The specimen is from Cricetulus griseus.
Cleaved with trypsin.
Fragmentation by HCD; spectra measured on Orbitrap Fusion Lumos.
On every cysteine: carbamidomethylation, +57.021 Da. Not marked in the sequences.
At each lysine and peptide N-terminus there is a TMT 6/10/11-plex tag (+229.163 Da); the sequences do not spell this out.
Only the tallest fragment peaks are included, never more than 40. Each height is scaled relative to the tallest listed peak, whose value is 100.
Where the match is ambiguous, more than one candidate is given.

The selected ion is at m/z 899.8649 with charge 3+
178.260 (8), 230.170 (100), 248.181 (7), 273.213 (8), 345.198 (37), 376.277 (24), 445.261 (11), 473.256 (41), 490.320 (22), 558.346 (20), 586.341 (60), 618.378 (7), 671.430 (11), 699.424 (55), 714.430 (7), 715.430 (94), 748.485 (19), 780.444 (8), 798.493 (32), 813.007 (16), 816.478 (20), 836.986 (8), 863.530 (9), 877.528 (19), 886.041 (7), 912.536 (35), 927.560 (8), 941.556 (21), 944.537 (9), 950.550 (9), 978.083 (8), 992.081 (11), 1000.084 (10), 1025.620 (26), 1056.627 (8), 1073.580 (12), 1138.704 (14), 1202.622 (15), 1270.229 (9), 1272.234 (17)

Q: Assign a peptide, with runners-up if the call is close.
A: DQLIVNLLKEEQTPQNK
Certainty: 0.99

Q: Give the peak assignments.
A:
ion	m/z
whole tag	230.17
b1	345.20
y1	376.28
a2	445.26
b2	473.26
y2	490.32
a3	558.35
b3	586.34
y3	618.38
a4	671.43
b4	699.42
y4	715.43
b9^2+	748.49
y9^2+	780.44
b5	798.49
b10^2+	813.01
y5	816.48
y10^2+	836.99
b11^2+	877.53
b6	912.54
b12^2+	941.56
y6	944.54
y12^2+	950.55
b13^2+	992.08
y13^2+	1000.08
b7	1025.62
y14^2+	1056.63
y7	1073.58
b8	1138.70
y8	1202.62

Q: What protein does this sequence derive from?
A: L-lactate dehydrogenase (I79_017480, G3I255), residues 35 to 51 (not unique: other genes encoding it, 3).

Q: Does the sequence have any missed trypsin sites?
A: Yes, 1; the enzyme did not cut after K9.